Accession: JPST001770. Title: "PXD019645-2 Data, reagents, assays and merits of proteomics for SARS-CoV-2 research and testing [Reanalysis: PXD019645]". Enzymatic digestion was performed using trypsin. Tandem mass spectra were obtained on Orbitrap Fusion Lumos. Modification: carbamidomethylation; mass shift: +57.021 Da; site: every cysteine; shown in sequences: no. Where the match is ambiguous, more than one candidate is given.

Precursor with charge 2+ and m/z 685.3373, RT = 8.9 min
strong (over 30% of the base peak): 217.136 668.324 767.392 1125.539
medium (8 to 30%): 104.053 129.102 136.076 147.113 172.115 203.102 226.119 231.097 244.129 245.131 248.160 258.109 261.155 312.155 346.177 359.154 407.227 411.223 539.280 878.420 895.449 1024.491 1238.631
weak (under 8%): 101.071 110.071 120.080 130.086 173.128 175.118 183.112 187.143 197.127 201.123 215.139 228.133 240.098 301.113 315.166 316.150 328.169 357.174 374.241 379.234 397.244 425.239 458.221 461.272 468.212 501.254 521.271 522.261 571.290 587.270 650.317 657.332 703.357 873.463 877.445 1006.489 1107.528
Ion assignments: 147.113 -> y1+ +K | 248.160 -> y2+ +T | 411.223 -> y3+ +Y | 539.280 -> y4+ +Q | 668.324 -> y5+ +E | 767.392 -> y6+ +V | 895.449 -> y7+ +Q | 1024.491 -> y8+ +E | 1125.539 -> y9+ +T | 1238.631 -> y10+ +L | 245.131 -> b2+ +ML | 346.177 -> b3+ +T | 129.102 -> y1-H2O+ | 130.086 -> y1-NH3+ | 521.271 -> y4-H2O+ | 650.317 -> y5-H2O+ | 877.445 -> y7-H2O+ | 878.420 -> y7-NH3+ | 1006.489 -> y8-H2O+ | 1107.528 -> y9-H2O+ | 328.169 -> b3-H2O+ | 217.136 -> a2+ | 187.143 -> internal LT-CO | 197.127 -> internal LT-H2O | 203.102 -> internal TE-CO | 215.139 -> internal LT | 228.133 -> internal QV | 231.097 -> internal TE | 240.098 -> internal EQ-H2O | 258.109 -> internal EQ | 357.174 -> internal EQV | 359.154 -> internal TEQ | 458.221 -> internal TEQV | 101.071 -> Q immonium | 104.053 -> M immonium | 136.076 -> Y immonium
Best hit: MLTEQVEQYTK (firm, 99%)
Bonds covered: 10 of 10 | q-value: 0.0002